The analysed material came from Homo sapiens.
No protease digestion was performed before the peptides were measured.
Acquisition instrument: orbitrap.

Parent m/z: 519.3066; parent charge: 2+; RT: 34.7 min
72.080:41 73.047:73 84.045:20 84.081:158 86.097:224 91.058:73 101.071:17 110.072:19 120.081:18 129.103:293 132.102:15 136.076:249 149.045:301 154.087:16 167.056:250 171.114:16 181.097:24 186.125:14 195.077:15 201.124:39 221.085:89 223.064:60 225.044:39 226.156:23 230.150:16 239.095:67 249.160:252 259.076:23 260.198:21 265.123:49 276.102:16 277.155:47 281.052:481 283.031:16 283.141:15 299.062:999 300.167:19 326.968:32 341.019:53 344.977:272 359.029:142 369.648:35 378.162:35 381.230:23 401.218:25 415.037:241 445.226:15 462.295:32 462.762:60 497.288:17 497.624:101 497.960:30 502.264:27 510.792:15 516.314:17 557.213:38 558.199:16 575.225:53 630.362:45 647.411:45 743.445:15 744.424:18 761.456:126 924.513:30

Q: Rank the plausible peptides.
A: LYNGKTTKL
Confidence: almost certain

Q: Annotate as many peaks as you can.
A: a_2 (249.160) | immonium Y (136.076) | immonium L/I (86.097) | immonium K-NH3 (84.081) | y_7 (761.456) | y_8²⁺ (462.762) | b_2 (277.155) | y_6 (647.411) | y_4 (462.295) | y_8 (924.513) | int. NGKT (401.218) | y_7²⁺ (381.230) | y_2 (260.198) | int. NGK (300.167) | y_7-NH3 (744.424) | y_1 (132.102) | y_7-H2O (743.445) | p-NH3²⁺ (510.792)

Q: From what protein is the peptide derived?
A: DnaJ homolog subfamily A member 2 (DNAJA2, O60884), residues 127 to 135.

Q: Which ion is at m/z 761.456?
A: For m/z 761.456, the assignment is y_7: the last 7 residues (NGKTTKL), charge 1+.